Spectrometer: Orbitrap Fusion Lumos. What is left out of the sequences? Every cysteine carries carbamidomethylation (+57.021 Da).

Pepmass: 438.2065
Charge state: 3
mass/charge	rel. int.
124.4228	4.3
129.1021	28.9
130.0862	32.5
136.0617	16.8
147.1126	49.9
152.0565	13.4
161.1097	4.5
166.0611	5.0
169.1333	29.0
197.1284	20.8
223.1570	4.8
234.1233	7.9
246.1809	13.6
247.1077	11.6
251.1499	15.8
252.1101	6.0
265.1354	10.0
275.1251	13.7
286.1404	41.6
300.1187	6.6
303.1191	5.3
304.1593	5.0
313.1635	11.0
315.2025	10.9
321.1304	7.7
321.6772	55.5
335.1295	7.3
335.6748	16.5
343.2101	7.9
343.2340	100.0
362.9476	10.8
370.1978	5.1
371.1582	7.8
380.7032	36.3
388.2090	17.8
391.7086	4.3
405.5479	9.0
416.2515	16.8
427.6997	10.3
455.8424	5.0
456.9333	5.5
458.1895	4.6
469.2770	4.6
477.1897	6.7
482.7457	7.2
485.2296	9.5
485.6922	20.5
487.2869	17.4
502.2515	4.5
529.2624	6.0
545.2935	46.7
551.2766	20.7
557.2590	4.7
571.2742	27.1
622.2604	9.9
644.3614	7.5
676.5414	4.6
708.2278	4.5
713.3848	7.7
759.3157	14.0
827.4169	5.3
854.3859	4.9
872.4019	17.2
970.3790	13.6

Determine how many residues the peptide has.
Number of residues: 11.

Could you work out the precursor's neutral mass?
Evaluating 3 × (m/z − 1.00728) gives 1311.598 Da.

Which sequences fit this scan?
LHHNS[Phospho]VSDPVK (confidence 0.99)

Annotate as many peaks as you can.
* 129.1021 = y1-H2O
* 130.0862 = y1-NH3
* 147.1126 = y1
* 169.1333 = int PV-CO
* 197.1284 = int PV
* 223.1570 = a2
* 246.1809 = y2
* 251.1499 = b2
* 252.1101 = int HN
* 275.1251 = int HH
* 286.1404 = b5-H3PO4²⁺
* 300.1187 = int SDP
* 335.1295 = b5²⁺
* 335.6748 = b6-H3PO4²⁺
* 343.2340 = y3
* 370.1978 = b3-H2O
* 388.2090 = b3
* 405.5479 = precursor-H3PO4³⁺
* 482.7457 = y9-H3PO4²⁺
* 485.2296 = b4-NH3
* 485.6922 = b8²⁺
* 502.2515 = b4
* 545.2935 = y5
* 551.2766 = y10-H3PO4²⁺
* 571.2742 = b5-H3PO4
* 644.3614 = y6
* 713.3848 = y7-H3PO4
* 872.4019 = b8-H3PO4
* 970.3790 = b8

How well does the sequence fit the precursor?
+0.3 ppm, based on a calculated m/z of 438.2064.